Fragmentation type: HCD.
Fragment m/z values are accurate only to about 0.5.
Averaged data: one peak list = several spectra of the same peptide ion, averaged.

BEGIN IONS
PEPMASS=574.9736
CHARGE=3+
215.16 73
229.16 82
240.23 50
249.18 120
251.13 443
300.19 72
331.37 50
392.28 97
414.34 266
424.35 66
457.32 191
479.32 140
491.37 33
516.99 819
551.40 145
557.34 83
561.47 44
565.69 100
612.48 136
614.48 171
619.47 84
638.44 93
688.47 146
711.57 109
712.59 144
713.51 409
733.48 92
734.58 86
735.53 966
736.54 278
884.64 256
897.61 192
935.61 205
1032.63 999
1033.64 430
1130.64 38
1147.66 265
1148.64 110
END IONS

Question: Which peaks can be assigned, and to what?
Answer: y4 (414.34); y5 (551.40); y6 (638.44); y7 (735.53); y9 (935.61); y10 (1032.63); y10++ (516.99); y11 (1147.66); y13++ (712.59); b3 (300.19); y11-NH3 (1130.64); y7 M+1 (736.54); y10 M+1 (1033.64); y11 M+1 (1148.64)

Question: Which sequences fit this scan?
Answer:
#1 VLSYLDPAEPSHGPLK, near certain, 99%